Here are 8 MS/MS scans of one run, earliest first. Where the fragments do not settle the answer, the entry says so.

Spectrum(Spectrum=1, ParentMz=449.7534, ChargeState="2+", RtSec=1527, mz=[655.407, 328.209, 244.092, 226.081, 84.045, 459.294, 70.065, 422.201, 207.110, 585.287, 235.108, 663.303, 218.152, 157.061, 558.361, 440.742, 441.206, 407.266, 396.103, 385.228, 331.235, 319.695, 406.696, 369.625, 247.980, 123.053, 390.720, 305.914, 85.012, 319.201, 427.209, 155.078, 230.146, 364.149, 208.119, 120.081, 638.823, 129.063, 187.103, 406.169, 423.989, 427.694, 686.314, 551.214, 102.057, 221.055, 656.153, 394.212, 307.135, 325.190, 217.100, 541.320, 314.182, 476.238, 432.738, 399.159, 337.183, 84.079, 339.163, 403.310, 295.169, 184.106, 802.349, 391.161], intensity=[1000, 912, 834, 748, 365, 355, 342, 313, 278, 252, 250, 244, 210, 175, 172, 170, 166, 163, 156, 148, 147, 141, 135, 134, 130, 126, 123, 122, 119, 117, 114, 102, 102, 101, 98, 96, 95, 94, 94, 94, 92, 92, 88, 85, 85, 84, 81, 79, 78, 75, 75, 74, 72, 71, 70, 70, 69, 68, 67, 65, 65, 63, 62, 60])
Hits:
* ENPVQLAK, 99%
Matched intensity: 54%; Protein: Putative transcription factor PosF21 (L484_019401, W9SFG5); Stretches of unproven order: A7-K8
Ions assigned:
  70.065 imm P
  84.045 imm E-H2O
  84.079 imm K-NH3
  102.057 a1
  218.152 y2
  226.081 b2-H2O
  230.146 y4++
  244.092 b2
  319.695 y6-NH3++
  328.209 y6++
  331.235 y3
  385.228 y7++
  422.201 b4-H2O
  440.742 precursor-H2O++
  459.294 y4
  558.361 y5
  655.407 y6

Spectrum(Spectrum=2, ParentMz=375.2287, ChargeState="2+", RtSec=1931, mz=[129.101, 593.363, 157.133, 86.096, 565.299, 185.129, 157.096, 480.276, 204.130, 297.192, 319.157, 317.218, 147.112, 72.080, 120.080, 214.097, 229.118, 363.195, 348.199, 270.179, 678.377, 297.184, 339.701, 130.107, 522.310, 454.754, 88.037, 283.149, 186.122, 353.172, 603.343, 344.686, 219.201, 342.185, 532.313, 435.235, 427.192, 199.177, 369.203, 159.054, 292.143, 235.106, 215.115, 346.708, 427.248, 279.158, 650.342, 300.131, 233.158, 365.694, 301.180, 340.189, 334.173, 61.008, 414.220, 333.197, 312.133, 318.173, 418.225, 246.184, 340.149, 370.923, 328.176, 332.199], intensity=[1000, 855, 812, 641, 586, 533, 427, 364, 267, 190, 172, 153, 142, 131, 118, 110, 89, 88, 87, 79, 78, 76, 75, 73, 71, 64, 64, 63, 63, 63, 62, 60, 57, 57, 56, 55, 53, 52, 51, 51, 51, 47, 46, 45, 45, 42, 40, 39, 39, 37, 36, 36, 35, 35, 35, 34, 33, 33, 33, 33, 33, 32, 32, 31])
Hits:
* GVLYAVK, 90%
Matched intensity: 45%; Protein: phosphopyruvate hydratase (L484_004312, W9SEQ1); Stretches of unproven order: G1-V2
Ions assigned:
  72.080 imm V
  86.096 imm L/I
  129.101 a2
  147.112 y1
  157.096 b2
  235.106 internal YA
  246.184 y2
  270.179 b3
  297.184 y5++
  317.218 y3
  334.173 internal YAV
  480.276 y4
  593.363 y5
  603.343 b6

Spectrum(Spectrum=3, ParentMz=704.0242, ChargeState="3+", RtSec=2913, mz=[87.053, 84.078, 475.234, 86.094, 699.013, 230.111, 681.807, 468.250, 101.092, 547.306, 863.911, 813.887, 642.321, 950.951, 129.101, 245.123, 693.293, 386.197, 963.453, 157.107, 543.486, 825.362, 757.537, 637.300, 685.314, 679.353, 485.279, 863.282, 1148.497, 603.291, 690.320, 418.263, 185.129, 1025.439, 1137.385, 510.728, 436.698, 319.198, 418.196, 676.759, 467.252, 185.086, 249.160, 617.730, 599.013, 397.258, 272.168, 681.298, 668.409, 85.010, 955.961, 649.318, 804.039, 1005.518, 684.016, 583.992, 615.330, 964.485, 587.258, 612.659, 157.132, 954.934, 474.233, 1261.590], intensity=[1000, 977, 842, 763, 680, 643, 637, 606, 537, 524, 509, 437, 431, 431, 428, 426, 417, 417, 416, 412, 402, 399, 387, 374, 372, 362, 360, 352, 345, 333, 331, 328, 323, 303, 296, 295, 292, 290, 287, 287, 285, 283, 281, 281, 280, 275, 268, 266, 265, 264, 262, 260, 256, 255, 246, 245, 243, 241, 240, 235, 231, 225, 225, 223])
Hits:
* LANSVDLNSLRDPQPDAER, 60%
* none of these, 40%
Ions assigned:
  86.094 imm L/I
  157.107 y1-H2O
  157.132 a2
  185.129 b2
  386.197 b4
  468.250 b5-NH3
  485.279 b5
  642.321 y11++
  963.453 y17++
Probable second peptide in the scan: RMDFVPDESAIK, 2+, precursor 704.35. Ions: y5 547.306, b5 649.318, b10 1148.497, b11 1261.590

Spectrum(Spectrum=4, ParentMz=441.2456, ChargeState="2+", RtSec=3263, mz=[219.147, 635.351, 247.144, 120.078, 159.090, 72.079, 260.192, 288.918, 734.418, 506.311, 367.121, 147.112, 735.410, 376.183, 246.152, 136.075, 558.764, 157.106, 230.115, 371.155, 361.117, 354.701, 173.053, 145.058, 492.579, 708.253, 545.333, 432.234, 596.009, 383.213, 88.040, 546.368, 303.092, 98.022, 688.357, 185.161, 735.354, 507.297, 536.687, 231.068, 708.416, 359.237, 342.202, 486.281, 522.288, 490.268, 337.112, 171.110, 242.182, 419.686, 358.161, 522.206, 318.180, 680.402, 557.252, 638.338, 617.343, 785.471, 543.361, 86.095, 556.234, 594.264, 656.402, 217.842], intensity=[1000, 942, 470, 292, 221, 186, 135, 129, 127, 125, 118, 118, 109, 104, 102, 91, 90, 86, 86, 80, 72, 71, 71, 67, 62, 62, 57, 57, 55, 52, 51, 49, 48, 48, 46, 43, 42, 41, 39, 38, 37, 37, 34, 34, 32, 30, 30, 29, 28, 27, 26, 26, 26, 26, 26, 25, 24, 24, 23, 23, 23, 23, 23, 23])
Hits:
* FVEFLAR, 95%
Matched intensity: 55%; Stretches of unproven order: A6-R7
Ions assigned:
  72.079 imm V
  86.095 imm L/I
  120.078 imm F
  219.147 a2
  246.152 y2
  247.144 b2
  318.180 y5++
  359.237 y3
  376.183 b3
  432.234 precursor-H2O++
  506.311 y4
  617.343 y5-H2O
  635.351 y5
  734.418 y6

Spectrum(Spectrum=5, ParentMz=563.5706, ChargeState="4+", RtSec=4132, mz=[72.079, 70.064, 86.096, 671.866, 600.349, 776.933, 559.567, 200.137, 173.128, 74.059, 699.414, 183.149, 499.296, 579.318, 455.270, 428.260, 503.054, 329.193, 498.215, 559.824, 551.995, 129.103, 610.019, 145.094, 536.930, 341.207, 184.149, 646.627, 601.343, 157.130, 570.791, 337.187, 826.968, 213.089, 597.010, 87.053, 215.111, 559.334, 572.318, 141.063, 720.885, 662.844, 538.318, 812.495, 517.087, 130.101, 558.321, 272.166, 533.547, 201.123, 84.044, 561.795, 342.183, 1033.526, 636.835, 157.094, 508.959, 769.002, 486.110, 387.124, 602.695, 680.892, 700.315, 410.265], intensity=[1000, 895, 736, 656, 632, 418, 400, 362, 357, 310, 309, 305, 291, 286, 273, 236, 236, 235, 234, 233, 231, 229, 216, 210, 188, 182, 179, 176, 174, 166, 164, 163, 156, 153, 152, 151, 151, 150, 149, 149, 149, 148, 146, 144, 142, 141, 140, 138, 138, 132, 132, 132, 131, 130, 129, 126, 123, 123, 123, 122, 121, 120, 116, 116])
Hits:
* NINIHIHAGTSLAPIVTAVGPR, 90%
Matched intensity: 50%; Protein: Large proline-rich protein BAG6 (L484_011666, W9RF91); Stretches of unproven order: N1-N3, I4-A13, P21-R22
Ions assigned:
  70.064 imm P
  72.079 imm V
  74.059 imm T
  86.096 imm L/I
  173.128 internal SL-CO
  200.137 a2
  201.123 internal SL
  272.166 y2
  329.193 y3
  341.207 y7-H2O++
  342.183 b3
  428.260 y4
  455.270 y9++
  499.296 y5
  570.791 b11-H2O++
  600.349 y6
  671.866 b13++
  699.414 y7
  776.933 b15++
  812.495 y8

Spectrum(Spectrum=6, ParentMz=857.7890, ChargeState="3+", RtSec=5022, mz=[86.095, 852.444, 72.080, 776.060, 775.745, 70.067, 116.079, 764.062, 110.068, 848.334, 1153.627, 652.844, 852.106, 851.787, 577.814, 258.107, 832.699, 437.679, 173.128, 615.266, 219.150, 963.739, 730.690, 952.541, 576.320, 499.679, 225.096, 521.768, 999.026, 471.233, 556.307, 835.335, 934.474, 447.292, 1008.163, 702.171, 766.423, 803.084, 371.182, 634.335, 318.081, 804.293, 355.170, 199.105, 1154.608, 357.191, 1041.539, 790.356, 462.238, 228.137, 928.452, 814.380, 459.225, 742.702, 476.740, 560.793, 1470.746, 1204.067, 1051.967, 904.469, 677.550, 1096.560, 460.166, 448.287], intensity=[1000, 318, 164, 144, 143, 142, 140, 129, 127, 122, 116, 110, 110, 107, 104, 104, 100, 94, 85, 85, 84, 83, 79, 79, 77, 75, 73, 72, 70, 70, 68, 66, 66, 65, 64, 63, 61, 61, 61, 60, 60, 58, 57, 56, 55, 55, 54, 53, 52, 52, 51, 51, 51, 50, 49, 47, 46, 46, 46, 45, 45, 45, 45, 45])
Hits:
* VFLHSDDLLLNLQEMNLETAKK, 60%
* none of these, 40%
Ions assigned:
  72.080 imm V
  86.095 imm L/I
  219.150 a2
  447.292 y4
  634.335 b11++
  652.844 y11++
  766.423 y13++
  775.745 y20+++
  814.380 b7
  851.787 precursor-H2O+++
  852.106 precursor-NH3+++
  852.444 precursor-NH3+++ isotope
  1153.627 b10
  1154.608 y20-NH3++

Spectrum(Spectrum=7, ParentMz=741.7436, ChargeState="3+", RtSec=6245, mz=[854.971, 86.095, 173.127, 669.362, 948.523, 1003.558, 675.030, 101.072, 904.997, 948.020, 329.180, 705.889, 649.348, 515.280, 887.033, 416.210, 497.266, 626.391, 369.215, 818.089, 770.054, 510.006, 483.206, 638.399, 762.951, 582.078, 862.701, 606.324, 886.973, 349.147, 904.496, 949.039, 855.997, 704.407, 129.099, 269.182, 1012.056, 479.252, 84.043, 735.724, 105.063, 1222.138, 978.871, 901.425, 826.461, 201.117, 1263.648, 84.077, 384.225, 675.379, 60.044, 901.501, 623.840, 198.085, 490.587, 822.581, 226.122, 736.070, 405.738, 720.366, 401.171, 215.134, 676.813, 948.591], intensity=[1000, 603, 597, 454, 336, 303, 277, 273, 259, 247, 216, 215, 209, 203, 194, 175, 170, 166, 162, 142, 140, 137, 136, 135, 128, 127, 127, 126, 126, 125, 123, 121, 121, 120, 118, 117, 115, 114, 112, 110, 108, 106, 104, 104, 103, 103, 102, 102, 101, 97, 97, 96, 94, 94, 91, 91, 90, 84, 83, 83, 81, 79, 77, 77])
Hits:
* SLQSVGQIIGEVLRPLDNER, 90%
Matched intensity: 49%; Stretches of unproven order: S1-L2, Q7-I8, G10-R20
Ions assigned:
  60.044 a1
  84.043 imm E-H2O
  86.095 imm L/I
  101.072 imm Q
  173.127 a2
  329.180 b3
  401.171 y3-NH3
  416.210 b4
  497.266 b5-H2O
  515.280 b5
  649.348 y11++
  705.889 y12++
  735.724 precursor-H2O+++
  736.070 precursor-NH3+++
  826.461 y14++
  854.971 y15++
  904.496 y16++
  904.997 y16++ isotope
  948.020 y17++
  948.523 y17++ isotope
  1012.056 y18++

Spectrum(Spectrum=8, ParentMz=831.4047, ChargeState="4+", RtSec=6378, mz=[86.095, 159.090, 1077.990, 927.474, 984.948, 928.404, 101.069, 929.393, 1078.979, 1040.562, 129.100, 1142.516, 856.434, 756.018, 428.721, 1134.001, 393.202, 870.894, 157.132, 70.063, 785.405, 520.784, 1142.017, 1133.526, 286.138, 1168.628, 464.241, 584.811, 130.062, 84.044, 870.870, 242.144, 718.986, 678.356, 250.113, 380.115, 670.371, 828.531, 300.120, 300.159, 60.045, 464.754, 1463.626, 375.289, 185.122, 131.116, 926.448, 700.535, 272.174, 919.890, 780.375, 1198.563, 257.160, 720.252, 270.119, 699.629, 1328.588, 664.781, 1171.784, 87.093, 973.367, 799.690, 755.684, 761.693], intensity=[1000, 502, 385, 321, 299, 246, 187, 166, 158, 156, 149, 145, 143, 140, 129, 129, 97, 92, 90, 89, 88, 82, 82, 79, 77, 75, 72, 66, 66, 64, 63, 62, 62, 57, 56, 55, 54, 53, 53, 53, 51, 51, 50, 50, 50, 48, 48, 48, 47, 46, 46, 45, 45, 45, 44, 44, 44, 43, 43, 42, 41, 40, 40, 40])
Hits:
* KIEDAIDAAIQWLDGNQLAESDEFEDKMK, 90%
Matched intensity: 65%; Protein: Heat shock 70 kDa protein 4 (L484_026318, W9R8D4); Stretches of unproven order: K1-I6, G15-L18, A19-K29
Ions assigned:
  60.045 imm S
  84.044 imm E-H2O
  86.095 imm L/I
  159.090 imm W
  286.138 internal LDG
  393.202 b7++
  428.721 b8++
  464.241 b9++
  520.784 b10++
  584.811 b11++
  664.781 y11++
  670.371 b6
  718.986 y18+++
  761.693 y19+++
  780.375 y6-NH3
  785.405 b7
  856.434 b8
  870.894 y15++
  919.890 y16-NH3++
  927.474 b9
  928.404 y16++
  984.948 y17++
  1040.562 b10
  1077.990 y18++
  1142.017 y19++
  1142.516 y19++ isotope
  1168.628 b11
  1198.563 y20++
  1328.588 y11

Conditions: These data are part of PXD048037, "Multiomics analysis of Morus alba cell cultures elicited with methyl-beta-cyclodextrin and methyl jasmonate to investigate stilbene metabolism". Sample species: Morus alba. Morus alba cell suspension cultures were elicited with methyl-beta-cyclodextrin plus methyl jasmonate to study stilbene biosynthesis. Elicited and control cultures were sampled over a time course, and label-free proteomics was run at 24, 48 and 72 hours alongside RNA-seq used to reannotate the genome. Conditions of this sample: material: suspension culture cells; extract: total protein, phenol extraction, tryptic digest; treatment: control (unelicited); time: 72 h. Digestion protease: trypsin. Fragmentation by CID; spectra measured on 6550 iFunnel Q-TOF LC/MS.